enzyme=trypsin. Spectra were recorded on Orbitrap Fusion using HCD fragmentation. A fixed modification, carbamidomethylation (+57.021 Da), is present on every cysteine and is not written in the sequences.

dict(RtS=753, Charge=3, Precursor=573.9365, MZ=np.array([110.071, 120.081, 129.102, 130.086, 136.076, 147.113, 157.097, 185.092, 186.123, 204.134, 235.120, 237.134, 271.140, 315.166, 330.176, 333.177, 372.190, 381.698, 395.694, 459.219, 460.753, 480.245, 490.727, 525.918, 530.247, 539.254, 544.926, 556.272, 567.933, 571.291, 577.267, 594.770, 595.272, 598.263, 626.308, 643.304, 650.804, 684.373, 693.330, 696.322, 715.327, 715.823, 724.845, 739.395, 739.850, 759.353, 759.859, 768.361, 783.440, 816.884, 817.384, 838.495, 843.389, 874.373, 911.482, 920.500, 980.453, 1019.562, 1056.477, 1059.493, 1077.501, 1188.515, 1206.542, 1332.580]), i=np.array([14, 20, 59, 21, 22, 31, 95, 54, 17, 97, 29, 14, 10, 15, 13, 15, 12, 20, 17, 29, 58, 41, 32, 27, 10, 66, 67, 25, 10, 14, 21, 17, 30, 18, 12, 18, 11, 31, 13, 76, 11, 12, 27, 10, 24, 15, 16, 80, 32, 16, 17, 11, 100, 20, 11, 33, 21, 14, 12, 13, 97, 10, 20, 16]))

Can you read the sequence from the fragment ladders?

For precursor m/z 573.9365 and charge 3+: neutral mass 1718.788 Da.

Here is the y series, read from the C-terminus and starting from water plus a proton (19.018):
y1 147.113: +128.095 = K
y2 204.134: +57.021 = G
y3 333.177: +129.043 = E
y4 480.245: +147.068 = F
y5 595.272: +115.027 = D
y6 696.322: +101.050 = T
y7 843.389: +147.067 = F
y8 980.453: +137.064 = H
y9 1077.501: +97.048 = P
y10 1206.542: +129.041 = E
Step from the last y ion to MH+: 513.25 = a gap, not read here

Beginning at a proton (1.007), read the b ions from the N-terminus:
b2 185.092: +184.085 = a gap that could be P + S
b(n) 643.304: +458.212 = a gap, not read here

b 185.092 plus y 1206.542 differs from the neutral mass plus two protons by 329.17 = a gap, not read here

Result: <gap 184.085><gap 329.17>EPHFTDFEGK, incomplete where a mass is shown.

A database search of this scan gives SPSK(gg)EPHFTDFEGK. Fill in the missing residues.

184.085: SP, 184.085 by calculation
329.17: SK(gg), 329.170 by calculation
Its calculated mass is 1718.790 Da, and the precursor gives 1718.788.

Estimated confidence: secure
Labelled peaks: 110.071 Imm-H; 120.081 Imm-F; 129.102 y1-H2O; 130.086 y1-NH3; 147.113 y1; 157.097 a2; 185.092 b2; 186.123 y2-H2O; 204.134 y2; 235.120 internal-PH; 315.166 y3-H2O; 330.176 internal-SK(gg); 333.177 y3; 372.190 internal-K(gg)E; 459.219 internal-SK(gg)E; 480.245 y4; 490.727 y8++; 530.247 y9-H2O++; 539.254 y9++; 544.926 y13+++; 556.272 internal-PSK(gg)E; 567.933 precursor-H2O+++; 577.267 y5-H2O; 594.770 y10-H2O++; 595.272 y5; 598.263 internal-PHFTD; 643.304 b5; 696.322 y6; 724.845 y11++; 759.353 y12-H2O++; 759.859 y12-H2O++ isotope; 768.361 y12++; 816.884 y13++; 817.384 y13++ isotope; 843.389 y7; 980.453 y8; 1059.493 y9-H2O; 1077.501 y9; 1206.542 y10
Probably co-isolated: KVHVIFNYK (2+), giving 571.291 y4; 684.373 y5; 783.440 y6; 838.495 b7; 920.500 y7; 1019.562 y8